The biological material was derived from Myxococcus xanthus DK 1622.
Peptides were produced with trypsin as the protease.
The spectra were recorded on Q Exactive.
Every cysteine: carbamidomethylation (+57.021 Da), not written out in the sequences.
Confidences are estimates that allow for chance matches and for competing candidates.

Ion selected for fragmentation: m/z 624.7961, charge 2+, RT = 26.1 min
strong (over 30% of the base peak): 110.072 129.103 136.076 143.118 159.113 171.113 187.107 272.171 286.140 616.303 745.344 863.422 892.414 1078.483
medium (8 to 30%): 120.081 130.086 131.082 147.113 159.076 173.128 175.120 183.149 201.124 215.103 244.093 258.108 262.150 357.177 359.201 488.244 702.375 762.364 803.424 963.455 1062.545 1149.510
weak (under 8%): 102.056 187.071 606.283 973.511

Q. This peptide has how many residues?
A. 11 residues in total.

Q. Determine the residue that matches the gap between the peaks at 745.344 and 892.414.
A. Taking the difference yields 147.070, in agreement with phenylalanine (F), residue mass 147.068.

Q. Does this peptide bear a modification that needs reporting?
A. No, there is none to report.

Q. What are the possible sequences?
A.
- VADAFEQSEPR, 99%

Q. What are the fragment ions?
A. 143.12 -> a2, 286.14 -> b3, 171.11 -> b2, 1078.48 -> y9, 272.17 -> y2, 892.41 -> y7, 745.34 -> y6, 616.30 -> y5, 175.12 -> y1, 120.08 -> imm F, 488.24 -> y4, 159.08 -> internal-AD-CO, 963.46 -> y8, 1149.51 -> y10, 357.18 -> b4, 258.11 -> internal-EQ, 187.07 -> internal-AD, 102.06 -> imm E

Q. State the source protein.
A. Dihydroxyacetone kinase family protein (MXAN_0618, Q1DEN7), residues 374 to 384.

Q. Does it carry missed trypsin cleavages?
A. It has none.